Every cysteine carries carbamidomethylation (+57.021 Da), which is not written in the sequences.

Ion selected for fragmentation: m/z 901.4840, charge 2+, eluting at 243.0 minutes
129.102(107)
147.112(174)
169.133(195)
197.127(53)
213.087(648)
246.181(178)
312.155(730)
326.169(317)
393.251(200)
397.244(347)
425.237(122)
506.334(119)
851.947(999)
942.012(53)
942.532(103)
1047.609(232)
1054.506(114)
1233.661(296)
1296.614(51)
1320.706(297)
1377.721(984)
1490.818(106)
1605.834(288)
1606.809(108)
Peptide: VPDIGSGEGEIIELFVK 99%
Mods: none
Mass error: +1.4 ppm
Intensity explained: 96%
Bond coverage: 12 of 16
Protein: Acetyltransferase component of pyruvate dehydrogenase complex (aceF, Q88QZ6)
Protein's organism: Pseudomonas putida
Observed mass: 1800.953 Da
Order taken from the database: G7-E8, G9-I11, I12-E13
Ion assignments: 129.102 is y1-H2O | 147.112 is y1 | 169.133 is a2 | 197.127 is b2 | 213.087 is int. PD | 246.181 is y2 | 312.155 is b3 | 326.169 is int. PDI | 393.251 is y3 | 397.244 is a4 | 425.237 is b4 | 506.334 is y4 | 851.947 is y16++ | 1047.609 is y9 | 1054.506 is b11 | 1233.661 is y11 | 1296.614 is b13 | 1320.706 is y12 | 1377.721 is y13 | 1490.818 is y14 | 1605.834 is y15

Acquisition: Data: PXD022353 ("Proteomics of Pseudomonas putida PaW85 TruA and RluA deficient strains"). Material from Pseudomonas putida KT2440 was analysed. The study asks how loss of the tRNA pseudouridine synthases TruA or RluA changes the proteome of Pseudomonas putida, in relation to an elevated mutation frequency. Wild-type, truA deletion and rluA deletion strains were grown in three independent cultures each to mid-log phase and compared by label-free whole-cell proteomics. Recorded for this sample: strain: PaW85 (KT2440 isogenic); material: whole cells; genotype: wild type; medium: M9 glucose + casamino acids; time: mid-log phase. Protease for the digest: trypsin. Instrument used: LTQ Orbitrap XL.